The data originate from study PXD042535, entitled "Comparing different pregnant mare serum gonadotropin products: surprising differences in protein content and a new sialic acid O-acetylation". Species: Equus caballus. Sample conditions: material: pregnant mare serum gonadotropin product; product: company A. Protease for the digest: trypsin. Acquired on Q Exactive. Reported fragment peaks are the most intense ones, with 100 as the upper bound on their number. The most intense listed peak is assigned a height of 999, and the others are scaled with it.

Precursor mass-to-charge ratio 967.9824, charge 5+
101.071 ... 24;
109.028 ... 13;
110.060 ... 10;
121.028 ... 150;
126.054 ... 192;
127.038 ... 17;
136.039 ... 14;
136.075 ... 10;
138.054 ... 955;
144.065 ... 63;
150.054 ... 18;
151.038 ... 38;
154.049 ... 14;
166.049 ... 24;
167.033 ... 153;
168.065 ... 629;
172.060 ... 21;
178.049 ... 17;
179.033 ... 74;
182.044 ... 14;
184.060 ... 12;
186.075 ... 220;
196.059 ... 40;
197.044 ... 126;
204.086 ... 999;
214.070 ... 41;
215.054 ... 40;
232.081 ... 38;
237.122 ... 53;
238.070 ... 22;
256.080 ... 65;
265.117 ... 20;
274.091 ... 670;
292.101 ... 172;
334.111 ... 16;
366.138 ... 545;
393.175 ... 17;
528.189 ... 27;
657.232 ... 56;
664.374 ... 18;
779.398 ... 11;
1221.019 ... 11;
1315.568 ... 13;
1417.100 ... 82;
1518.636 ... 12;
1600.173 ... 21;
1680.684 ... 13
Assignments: immonium Q at 101.07 | immonium Y at 136.08 | ox HexNAc fragment at 138.05 | ox HexNAc fragment at 144.07 | ox HexNAc-2H2O at 168.07 | ox HexNAc-H2O at 186.08 | ox HexNAc at 204.09 | a2 at 237.12 | b2 at 265.12 | ox NeuAc-H2O at 274.09 | ox NeuAc at 292.10 | ox HexHexNAc at 366.14 | b3 at 393.18 | ox Hex2HexNAc at 528.19 | ox HexHexNAcNeuAc at 657.23 | y5 at 664.37 | y6 at 779.40 | Y0²⁺ at 1315.57 | Y1²⁺ at 1417.10 | Y2²⁺ at 1518.64 | Y4²⁺ at 1680.68
Top candidate: TYQASYFYC[Carbamidomethyl]DAN[Glycan:HexNAc4Hex5NeuAc2]HTEDTIQFR with an M+1 precursor
Confidence in the match: 0.90
Modified residues: carbamidomethylation on C9 and an N-glycan of composition HexNAc4Hex5NeuAc2 on N12; Formula: C200H296N36O100S; Intensity explained: 79%; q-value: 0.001; Neutral mass: 4834.876 Da (M+1 peak); Stretches of unproven order: T1-Y2, A4-E15, T17-R21